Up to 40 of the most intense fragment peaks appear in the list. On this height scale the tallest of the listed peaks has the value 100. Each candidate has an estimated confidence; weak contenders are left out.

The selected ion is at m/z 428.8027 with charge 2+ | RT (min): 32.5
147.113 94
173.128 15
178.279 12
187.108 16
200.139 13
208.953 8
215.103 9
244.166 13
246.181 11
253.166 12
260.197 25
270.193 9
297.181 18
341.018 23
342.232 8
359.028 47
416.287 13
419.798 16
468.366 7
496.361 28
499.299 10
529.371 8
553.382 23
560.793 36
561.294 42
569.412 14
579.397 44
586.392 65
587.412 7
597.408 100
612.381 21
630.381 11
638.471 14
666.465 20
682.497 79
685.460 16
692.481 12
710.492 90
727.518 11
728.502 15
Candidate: IRLLTLK
Confidence in the match: fairly high
Formula: C40H77N11O9
Calculated mass: 855.5906 Da
Precursor mass error: +0.3 ppm
Matched intensity: 52%
Bond coverage: 4 of 6
Neutral mass: 855.591 Da
Residues whose order the peaks leave open: I1-R2
Fragment ions: y1 at 147.113 | y2 at 260.197 | y5 at 587.412 | b2 at 270.193 | b4 at 496.361 | b5 at 597.408 | b6 at 710.492 | b2-NH3 at 253.166 | b5-H2O at 579.397 | b6-H2O at 692.481 | a4 at 468.366 | a5 at 569.412 | a6 at 682.497 | parent-H2O++ at 419.798

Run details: The study covers Homo sapiens and Mus musculus. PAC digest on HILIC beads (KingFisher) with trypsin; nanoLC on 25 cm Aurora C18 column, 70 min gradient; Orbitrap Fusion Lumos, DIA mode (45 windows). Sample details: genotype: JMJD5 wild type. The proteins underwent trypsin digestion. Tandem mass spectra were obtained on Orbitrap Fusion Lumos by means of HCD fragmentation.